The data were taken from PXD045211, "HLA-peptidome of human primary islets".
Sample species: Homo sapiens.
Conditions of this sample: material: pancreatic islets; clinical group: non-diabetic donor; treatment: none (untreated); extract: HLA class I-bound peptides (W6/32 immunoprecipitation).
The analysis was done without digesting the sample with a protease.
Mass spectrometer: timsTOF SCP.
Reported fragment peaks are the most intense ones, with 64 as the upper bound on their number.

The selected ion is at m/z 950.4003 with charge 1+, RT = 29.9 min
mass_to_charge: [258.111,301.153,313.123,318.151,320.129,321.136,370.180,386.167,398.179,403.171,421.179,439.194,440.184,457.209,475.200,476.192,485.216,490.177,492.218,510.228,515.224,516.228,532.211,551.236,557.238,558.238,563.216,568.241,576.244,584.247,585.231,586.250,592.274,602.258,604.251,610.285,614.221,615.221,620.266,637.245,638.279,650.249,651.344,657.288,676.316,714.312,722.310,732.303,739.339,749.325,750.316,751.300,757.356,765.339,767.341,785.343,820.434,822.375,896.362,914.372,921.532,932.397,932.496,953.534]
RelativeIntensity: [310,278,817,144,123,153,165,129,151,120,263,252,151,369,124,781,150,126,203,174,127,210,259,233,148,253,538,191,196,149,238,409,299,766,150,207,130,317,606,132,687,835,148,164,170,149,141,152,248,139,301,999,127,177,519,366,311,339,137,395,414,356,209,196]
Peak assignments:
- 751.300: y6
- 650.249: y5
- 313.123: y2
- 476.192: y3
- 638.279: b6
- 620.266: b6-H2O
- 563.216: y4
- 767.341: b7-H2O
- 586.250: y5-CH4SO
- 457.209: b5-H2O
- 785.343: b7
- 932.397: parent-H2O
- 301.153: b3
- 610.285: a6
- 370.180: b4-H2O
- 757.356: a7
Proposed sequence: AQTSSYFM[+15.9949]
Conf.: 99%
PTMs: oxidation on M8 | Explained intensity: 44% | Backbone bonds with an ion: 6 of 7 | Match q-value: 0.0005 | Protein's organism: Homo sapiens